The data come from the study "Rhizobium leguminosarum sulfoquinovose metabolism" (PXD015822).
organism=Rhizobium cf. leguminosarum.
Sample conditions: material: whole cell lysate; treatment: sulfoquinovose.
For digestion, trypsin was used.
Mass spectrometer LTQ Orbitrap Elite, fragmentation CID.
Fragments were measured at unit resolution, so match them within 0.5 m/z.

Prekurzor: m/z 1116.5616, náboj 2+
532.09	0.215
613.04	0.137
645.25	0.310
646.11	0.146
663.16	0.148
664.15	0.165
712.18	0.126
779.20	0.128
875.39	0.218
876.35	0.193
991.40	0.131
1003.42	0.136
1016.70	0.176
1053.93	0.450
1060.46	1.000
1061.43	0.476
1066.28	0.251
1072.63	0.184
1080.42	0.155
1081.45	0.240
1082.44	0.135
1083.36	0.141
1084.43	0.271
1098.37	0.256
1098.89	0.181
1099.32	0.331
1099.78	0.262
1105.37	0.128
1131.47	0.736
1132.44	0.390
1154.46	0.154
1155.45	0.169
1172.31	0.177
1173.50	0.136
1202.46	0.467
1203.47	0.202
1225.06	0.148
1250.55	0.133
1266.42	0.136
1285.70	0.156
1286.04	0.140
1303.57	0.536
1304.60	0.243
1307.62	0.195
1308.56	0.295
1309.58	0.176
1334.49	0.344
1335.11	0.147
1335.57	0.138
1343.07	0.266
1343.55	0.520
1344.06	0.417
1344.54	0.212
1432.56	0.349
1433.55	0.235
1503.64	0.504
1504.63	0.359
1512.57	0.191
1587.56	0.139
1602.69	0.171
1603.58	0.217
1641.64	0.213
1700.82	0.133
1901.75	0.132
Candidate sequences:
1. QSWDIVAETAAGQMVLAEGGAK (0.90)
Modified residues: none
Precursor error: +8.7 ppm
Matched intensity: 49%
Backbone bonds with an ion: 11 of 21
Precursor neutral mass: 2231.109 Da
Order not shown by the fragments: Q1-I5, M14-V15, A17-K22
Fragment assignments: 532.09: y6; 645.25: y7; 646.11: y7 iso1; 712.18: b6-NH3; 875.39: y9; 1003.42: y10; 1060.46: y11; 1061.43: y11 iso1; 1083.36: b10-H2O; 1084.43: b10-NH3; 1131.47: y12; 1132.44: y12 iso1; 1154.46: b11-H2O; 1155.45: b11-NH3; 1202.46: y13; 1203.47: y13 iso1; 1303.57: y14; 1304.60: y14 iso1; 1432.56: y15; 1433.55: y15 iso1; 1503.64: y16; 1504.63: y16 iso1; 1587.56: b15; 1602.69: y17; 1700.82: b16